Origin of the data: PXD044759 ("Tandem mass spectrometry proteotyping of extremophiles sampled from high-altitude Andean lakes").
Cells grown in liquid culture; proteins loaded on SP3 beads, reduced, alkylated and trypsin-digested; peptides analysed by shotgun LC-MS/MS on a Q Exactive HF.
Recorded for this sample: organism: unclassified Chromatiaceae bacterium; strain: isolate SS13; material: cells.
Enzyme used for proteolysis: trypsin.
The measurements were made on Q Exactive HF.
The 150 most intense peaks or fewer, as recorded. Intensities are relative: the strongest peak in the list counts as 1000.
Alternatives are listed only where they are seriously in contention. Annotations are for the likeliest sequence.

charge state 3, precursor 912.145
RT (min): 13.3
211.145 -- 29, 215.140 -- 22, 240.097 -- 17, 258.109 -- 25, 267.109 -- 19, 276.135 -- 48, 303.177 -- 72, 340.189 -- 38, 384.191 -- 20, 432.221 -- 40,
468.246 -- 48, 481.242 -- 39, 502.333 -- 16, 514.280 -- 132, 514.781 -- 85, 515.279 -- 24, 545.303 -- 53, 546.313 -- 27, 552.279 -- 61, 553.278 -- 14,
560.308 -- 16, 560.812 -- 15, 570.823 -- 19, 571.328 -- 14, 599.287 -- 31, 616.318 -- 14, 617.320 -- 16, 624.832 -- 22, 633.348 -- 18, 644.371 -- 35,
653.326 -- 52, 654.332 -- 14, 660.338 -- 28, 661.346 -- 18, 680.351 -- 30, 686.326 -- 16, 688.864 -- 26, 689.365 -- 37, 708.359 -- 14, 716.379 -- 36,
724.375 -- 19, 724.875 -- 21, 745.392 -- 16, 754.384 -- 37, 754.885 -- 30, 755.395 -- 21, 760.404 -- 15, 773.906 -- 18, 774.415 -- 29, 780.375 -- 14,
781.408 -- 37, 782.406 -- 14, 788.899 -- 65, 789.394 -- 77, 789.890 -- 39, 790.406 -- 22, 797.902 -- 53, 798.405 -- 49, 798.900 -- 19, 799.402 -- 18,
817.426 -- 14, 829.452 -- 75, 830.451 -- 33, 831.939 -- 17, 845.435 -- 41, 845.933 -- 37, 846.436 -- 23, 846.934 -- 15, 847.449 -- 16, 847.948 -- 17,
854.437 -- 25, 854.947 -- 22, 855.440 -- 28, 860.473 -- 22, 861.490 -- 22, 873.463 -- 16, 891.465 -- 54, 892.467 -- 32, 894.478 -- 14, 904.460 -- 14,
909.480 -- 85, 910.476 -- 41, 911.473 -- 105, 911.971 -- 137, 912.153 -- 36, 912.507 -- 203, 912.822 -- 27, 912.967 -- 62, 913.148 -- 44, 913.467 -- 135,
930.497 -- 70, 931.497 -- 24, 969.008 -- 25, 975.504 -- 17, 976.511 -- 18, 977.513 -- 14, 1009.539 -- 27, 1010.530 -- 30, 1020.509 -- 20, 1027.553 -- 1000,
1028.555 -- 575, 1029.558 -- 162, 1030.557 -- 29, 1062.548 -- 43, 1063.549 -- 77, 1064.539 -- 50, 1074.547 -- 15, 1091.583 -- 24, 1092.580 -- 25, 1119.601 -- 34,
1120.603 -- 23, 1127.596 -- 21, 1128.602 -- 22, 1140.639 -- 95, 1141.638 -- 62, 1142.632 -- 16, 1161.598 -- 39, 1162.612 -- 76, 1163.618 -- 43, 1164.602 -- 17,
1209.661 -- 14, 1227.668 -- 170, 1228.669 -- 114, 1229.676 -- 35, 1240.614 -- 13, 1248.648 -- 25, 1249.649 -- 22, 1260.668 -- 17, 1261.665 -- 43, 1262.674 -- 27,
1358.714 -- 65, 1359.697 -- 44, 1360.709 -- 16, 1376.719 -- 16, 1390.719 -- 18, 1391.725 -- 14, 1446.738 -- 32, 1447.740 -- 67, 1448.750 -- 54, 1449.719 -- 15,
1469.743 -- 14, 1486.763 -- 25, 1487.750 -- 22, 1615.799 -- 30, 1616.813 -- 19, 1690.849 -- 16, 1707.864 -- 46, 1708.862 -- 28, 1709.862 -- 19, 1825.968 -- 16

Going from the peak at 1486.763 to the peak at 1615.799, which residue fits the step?
Gap: 129.036 | Match: glutamate (E) | Residue mass: 129.043

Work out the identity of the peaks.
303.18 [y2 +QR]; 432.22 [y3 +E]; 545.30 [y4 +I]; 644.37 [y5 +V]; 829.45 [y7 +GQ]; 930.50 [y8 +T]; 1027.55 [y9 +P]; 514.28 [y9^2]; 1140.64 [y10 +L]; 570.82 [y10^2]; 1227.67 [y11 +S]; 1358.71 [y12 +M]; 1486.76 [y13 +Q]; 1615.80 [y14 +E]; 1825.97 [y16 +PI]; 1127.60 [y20^2]; 1260.67 [y22^2 +EH]; 215.14 [b2 +TI]; 481.24 [b4 +EH]; 552.28 [b5 +A]; 653.33 [b6 +T]; 781.41 [b7 +K]; 909.48 [b8 +Q]; 1119.60 [b10 +PI]; 560.31 [b10^2]; 1248.65 [b11 +E]; 624.83 [b11^2]; 1376.72 [b12 +Q]; 688.86 [b12^2]; 754.38 [b13^2 +M]; 797.90 [b14^2 +S]; 1707.86 [b15 +L]; 854.44 [b15^2]; 1009.54 [y9-H2O]; 1010.53 [y9-NH3]; 1209.66 [y11-H2O]; 1469.74 [y13-NH3]; 904.46 [y16-H2O^2]; 969.01 [y17-NH3^2]; 891.47 [b8-H2O]; 616.32 [b11-NH3^2]; 1359.70 [b12-NH3]; 680.35 [b12-NH3^2]; 788.90 [b14-H2O^2]; 789.39 [b14-NH3^2]; 1690.85 [b15-NH3]; 845.44 [b15-H2O^2]; 211.15 [PI internal]; 240.10 [EQ-H2O internal]; 258.11 [EQ internal]; 267.11 [EH internal]; 340.19 [PIE internal]; 384.19 [PTGQ internal]; 468.25 [QPIE internal]; 599.29 [PIEQM internal]; 514.78 [y9^2 iso1]; 515.28 [y9^2 iso2]; 553.28 [b5 iso1]; 560.81 [b10^2 iso1]; 571.33 [y10^2 iso1]; 654.33 [b6 iso1]; 689.37 [b12^2 iso1]; 754.89 [b13^2 iso1]; 782.41 [b7 iso1]; 789.89 [b14-NH3^2 iso1]; 798.41 [b14^2 iso1]; 798.90 [b14^2 iso2]; 799.40 [b14^2 iso3]; 830.45 [y7 iso1]; 845.93 [b15-H2O^2 iso1]; 846.44 [b15-H2O^2 iso2]; 846.93 [b15-H2O^2 iso3]; 854.95 [b15^2 iso1]; 892.47 [b8-H2O iso1]; 910.48 [b8 iso1]; 931.50 [y8 iso1]; 1028.56 [y9 iso1]; 1029.56 [y9 iso2]; 1030.56 [y9 iso3]; 1120.60 [b10 iso1]; 1141.64 [y10 iso1]; 1142.63 [y10 iso2]; 1228.67 [y11 iso1]; 1229.68 [y11 iso2]; 1249.65 [b11 iso1]; 1360.71 [b12-NH3 iso1]; 1616.81 [y14 iso1]; 1708.86 [b15 iso1]; 1709.86 [b15 iso2]

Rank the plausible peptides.
TIEHATKQPIEQMSLPTGQVIEQR 99%

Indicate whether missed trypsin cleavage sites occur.
The peptide has 1, after K7.

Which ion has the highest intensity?
Peak at m/z 1027.553, assigned y9: the last 9 residues (PTGQVIEQR), charge 1+.

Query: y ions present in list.
y2, y3, y4, y5, y7, y8, y9, y10, y11, y12, y13, y14, y16, y20 and y22.